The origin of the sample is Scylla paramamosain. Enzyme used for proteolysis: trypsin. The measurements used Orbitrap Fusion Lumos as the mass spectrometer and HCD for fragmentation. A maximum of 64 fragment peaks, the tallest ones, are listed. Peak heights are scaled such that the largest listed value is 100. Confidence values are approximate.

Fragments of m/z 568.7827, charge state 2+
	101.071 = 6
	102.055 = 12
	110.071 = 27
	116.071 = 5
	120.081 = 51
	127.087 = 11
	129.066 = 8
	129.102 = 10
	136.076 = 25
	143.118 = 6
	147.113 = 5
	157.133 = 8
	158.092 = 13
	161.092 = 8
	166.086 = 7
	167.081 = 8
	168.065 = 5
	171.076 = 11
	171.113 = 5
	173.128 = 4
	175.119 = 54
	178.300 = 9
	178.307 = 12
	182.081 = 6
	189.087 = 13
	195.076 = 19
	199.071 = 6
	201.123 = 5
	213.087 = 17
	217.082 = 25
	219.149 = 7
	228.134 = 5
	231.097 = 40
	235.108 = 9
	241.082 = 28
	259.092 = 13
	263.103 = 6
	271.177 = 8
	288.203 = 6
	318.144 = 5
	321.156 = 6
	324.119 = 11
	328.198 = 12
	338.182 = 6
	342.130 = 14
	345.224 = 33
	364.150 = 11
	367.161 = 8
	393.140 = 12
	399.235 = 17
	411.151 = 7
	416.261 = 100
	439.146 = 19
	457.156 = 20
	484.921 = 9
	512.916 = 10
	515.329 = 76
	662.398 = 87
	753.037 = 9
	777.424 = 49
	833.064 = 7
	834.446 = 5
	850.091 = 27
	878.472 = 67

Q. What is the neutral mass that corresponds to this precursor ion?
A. 1135.551 Da, the result of (m/z minus 1.00728) times 2.

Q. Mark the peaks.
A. 175.119 [y1 +R]; 288.203 [y2 +L]; 345.224 [y3 +G]; 416.261 [y4 +A]; 515.329 [y5 +V]; 662.398 [y6 +F]; 777.424 [y7 +D]; 878.472 [y8 +T]; 259.092 [b2 +EE]; 158.092 [y1-NH3]; 271.177 [y2-NH3]; 328.198 [y3-NH3]; 399.235 [y4-NH3]; 241.082 [b2-H2O]; 342.130 [b3-H2O]; 457.156 [b4-H2O]; 102.055 [a1]; 231.097 [a2]; 101.071 [internal-AG-CO]; 129.066 [internal-AG]; 143.118 [internal-VA-CO]; 171.113 [internal-VA]; 189.087 [internal-TD-CO]; 199.071 [internal-TD-H2O]; 217.082 [internal-TD]; 228.134 [internal-VAG]; 235.108 [internal-DF-CO]; 263.103 [internal-DF]; 364.150 [internal-TDF]; 120.081 [Imm-F]

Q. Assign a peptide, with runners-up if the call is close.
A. EETDFVAGLR (0.99)

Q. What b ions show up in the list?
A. b2.

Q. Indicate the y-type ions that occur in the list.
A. y1, y2, y3, y4, y5, y6, y7 and y8.